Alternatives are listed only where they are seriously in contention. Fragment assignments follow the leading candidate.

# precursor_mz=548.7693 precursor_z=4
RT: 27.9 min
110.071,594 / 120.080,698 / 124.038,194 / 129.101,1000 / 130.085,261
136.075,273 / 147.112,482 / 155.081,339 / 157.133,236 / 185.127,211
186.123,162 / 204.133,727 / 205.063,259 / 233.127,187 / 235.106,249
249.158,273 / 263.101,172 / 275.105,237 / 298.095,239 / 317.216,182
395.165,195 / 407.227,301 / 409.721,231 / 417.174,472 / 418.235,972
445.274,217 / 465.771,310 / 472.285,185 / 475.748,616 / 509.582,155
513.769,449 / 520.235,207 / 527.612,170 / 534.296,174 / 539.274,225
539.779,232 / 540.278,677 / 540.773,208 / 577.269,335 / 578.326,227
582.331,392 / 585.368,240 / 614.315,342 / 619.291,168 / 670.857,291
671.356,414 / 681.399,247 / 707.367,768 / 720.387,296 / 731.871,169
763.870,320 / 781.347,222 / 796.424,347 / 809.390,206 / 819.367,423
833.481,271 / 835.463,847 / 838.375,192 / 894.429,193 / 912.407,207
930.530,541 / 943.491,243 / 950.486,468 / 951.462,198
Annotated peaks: y(1) 147.112, y(3) 407.227, y(13) 2+ 763.870, y(13) 3+ 509.582, b(4) 395.165, y(1)-H2O 129.101, y(1)-NH3 130.085, y(13)-CH4SO 2+ 731.871, b(6)-H2O 577.269, Imm-H 110.071, Imm-F 120.080
Suggested sequence: HEGAVTAPGTNLHFSEHLM(ox)K (prob. 60%)
Precursor neutral mass: 2191.048 Da
Looks chimeric with: FDKENFLGK, 2+, precursor 549.28. Ions: y(2) 204.133, b(2) 263.101, y(3) 317.216, b(4) 520.235, y(5) 578.326, y(6) 707.367, b(6) 781.347, y(7) 835.463, b(7) 894.429, y(8) 950.486

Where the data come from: The sample was prepared from Prevotella intermedia ATCC 25611 = DSM 20706. Sample details: strain: ATCC 25611; medium: brain-heart infusion and tryptic soy broth with hemin, vitamin K and cysteine; time: 24 h growth. Peptides were generated by digestion with trypsin. Instrument for these spectra: Orbitrap Fusion Lumos.